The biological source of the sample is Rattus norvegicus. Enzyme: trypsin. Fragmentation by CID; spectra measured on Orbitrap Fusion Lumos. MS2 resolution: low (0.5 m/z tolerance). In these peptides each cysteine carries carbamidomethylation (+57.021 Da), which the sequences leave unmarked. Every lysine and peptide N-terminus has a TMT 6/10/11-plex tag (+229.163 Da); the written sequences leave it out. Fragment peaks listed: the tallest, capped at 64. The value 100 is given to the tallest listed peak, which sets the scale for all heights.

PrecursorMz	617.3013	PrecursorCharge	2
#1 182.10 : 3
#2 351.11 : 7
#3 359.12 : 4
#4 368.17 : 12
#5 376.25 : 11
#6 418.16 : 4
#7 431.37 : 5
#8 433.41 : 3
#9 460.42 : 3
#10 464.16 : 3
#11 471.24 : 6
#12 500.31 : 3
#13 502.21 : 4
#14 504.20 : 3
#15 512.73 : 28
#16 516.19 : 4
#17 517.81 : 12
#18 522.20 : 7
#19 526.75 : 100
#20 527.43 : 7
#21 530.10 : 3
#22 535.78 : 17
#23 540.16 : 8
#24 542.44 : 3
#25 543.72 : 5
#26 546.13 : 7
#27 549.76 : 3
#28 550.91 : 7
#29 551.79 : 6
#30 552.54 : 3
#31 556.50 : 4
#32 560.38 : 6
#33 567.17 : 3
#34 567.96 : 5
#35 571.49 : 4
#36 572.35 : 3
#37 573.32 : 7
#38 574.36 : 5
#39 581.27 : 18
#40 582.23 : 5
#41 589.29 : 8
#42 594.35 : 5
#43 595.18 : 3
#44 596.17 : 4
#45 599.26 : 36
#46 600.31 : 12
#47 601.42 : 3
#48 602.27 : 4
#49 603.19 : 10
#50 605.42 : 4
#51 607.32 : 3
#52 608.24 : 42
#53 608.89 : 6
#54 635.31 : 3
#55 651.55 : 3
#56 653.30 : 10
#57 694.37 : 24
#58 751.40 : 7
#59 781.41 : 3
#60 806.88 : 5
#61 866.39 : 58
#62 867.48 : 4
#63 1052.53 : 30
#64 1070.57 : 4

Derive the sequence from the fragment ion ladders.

The precursor is at m/z 617.3013, its charge is 2+, and its neutral mass is 1232.588 Da.

y-ion series, C-terminus onward, starting at 19.018 (water plus a proton):
y1 182.10: +163.08 = Y
y2 368.17: +186.07 = W
y4 540.16: +171.99 = tentatively A + T, or D + G, order unknown
y5 653.30: +113.14 = L/I
Gap between the last y ion and the whole peptide (MH+): 580.30 = an open gap

b series, read from the N-terminus, starting from a proton (1.007):
b2 418.16: +417.15 = tentatively G + M, or S + T, after taking off the terminal +229.16, order unknown
b3 581.27: +163.11 = Y
b4 694.37: +113.10 = L/I
b5 751.40: +57.03 = G
b6 866.39: +114.99 = D
b7 1052.53: +186.14 = W
Between the last b ion and the whole peptide (MH+ - H2O): 163.05 = Y

That gives {417.15}YLGDWY; these steps do not settle the rest. L is written for L/I.

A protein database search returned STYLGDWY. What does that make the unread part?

417.15 Da is (+229.16)-ST, whose residues add up to 417.243.
The whole peptide comes to 1232.592 Da, against 1232.588 measured.

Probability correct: 0.99
Matched peaks: 182.10 y1 | 368.17 y2 | 418.16 b2 | 522.20 y4-H2O | 540.16 y4 | 581.27 b3 | 582.23 b3 iso1 | 608.24 prec-H2O++ | 635.31 y5-H2O | 653.30 y5 | 694.37 b4 | 751.40 b5 | 866.39 b6 | 867.48 b6 iso1 | 1052.53 b7